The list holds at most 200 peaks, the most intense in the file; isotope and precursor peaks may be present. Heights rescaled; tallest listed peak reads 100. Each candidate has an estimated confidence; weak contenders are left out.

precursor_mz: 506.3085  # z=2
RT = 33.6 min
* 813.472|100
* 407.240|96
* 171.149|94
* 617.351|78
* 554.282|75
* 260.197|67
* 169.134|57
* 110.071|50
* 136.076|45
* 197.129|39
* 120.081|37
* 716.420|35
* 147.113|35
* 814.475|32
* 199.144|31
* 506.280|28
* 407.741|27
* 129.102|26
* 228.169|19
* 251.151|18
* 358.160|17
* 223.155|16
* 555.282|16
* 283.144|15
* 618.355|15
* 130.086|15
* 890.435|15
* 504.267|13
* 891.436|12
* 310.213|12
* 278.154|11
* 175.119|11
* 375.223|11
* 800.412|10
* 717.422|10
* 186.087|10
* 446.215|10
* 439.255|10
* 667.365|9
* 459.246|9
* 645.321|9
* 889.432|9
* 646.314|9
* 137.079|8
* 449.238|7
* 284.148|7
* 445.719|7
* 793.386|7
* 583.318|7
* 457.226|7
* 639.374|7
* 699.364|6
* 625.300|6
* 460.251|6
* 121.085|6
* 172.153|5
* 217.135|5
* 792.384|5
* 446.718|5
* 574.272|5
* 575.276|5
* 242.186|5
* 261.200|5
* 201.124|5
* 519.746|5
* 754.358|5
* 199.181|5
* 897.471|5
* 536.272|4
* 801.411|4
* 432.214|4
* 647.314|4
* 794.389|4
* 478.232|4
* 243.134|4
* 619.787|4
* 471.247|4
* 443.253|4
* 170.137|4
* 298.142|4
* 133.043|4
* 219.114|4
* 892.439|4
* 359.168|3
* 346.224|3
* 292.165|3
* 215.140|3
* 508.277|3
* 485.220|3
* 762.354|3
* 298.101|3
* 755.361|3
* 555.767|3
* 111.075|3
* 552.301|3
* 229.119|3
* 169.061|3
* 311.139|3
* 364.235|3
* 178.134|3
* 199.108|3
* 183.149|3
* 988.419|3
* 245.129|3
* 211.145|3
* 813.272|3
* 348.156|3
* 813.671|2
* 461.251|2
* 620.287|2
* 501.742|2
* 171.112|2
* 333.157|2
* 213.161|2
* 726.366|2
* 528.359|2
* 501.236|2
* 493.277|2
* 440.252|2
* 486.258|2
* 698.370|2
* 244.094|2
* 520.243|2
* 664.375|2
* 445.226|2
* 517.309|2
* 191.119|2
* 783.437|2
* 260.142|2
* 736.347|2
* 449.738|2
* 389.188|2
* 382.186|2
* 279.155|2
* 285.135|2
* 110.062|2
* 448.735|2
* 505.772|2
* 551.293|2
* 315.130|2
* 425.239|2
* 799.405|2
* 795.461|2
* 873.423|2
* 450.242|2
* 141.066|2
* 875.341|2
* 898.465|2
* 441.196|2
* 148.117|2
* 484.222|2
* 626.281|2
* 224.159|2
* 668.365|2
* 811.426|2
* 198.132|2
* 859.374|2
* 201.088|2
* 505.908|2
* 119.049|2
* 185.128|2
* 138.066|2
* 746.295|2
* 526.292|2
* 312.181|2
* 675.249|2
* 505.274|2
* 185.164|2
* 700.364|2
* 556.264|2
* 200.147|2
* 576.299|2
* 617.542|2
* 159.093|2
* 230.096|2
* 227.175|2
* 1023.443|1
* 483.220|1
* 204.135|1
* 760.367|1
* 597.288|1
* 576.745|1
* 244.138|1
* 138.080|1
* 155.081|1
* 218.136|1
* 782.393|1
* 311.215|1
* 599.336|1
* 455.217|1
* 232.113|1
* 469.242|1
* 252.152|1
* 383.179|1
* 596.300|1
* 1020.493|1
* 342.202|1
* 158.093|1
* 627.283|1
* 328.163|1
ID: VVPVLEDIK
Posterior probability: 99%
Other contenders: n/a
Modified residues: none
Chemical formula: C47H82N10O14
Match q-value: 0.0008
Organism: Equus caballus
Residues the ladder does not order: none
Assigned peaks:
147.113,y1
260.197,y2
375.223,y3
504.267,y4
617.351,y5
716.420,y6
813.472,y7
407.240,y7²⁺
199.144,b2
129.102,y1-H2O
130.086,y1-NH3
242.186,y2-H2O
486.258,y4-H2O
599.336,y5-H2O
795.461,y7-H2O
171.149,a2
169.134,int. VP-CO
185.164,int. VL-CO
197.129,int. VP
201.124,int. DI-CO
213.161,int. VL
215.140,int. LE-CO
229.119,int. DI
243.134,int. LE
310.213,int. PVL
342.202,int. VLE
358.160,int. LED
439.255,int. PVLE
471.247,int. LEDI
554.282,int. PVLED
667.365,int. PVLEDI
148.117,y1 isotope
170.137,int. VP-CO isotope
172.153,a2 isotope
198.132,int. VP isotope
200.147,b2 isotope
244.138,int. LE isotope
261.200,y2 isotope
311.215,int. PVL isotope
359.168,int. LED isotope
407.741,y7²⁺ isotope
505.274,y4 isotope
555.282,int. PVLED isotope
618.355,y5 isotope
668.365,int. PVLEDI isotope
717.422,y6 isotope
814.475,y7 isotope
Apparently also in the isolation window: YFANEPFADFHR (3+, m/z 505.23): y1 175.119, b2 311.139, y2 312.181, y3 459.246, y4 574.272, y6 792.384, y7 889.432

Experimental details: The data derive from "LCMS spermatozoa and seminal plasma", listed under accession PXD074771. Species of origin: Equus caballus. Digestion of the proteins employed trypsin. MS2 spectra: HCD, acquired on Q Exactive HF.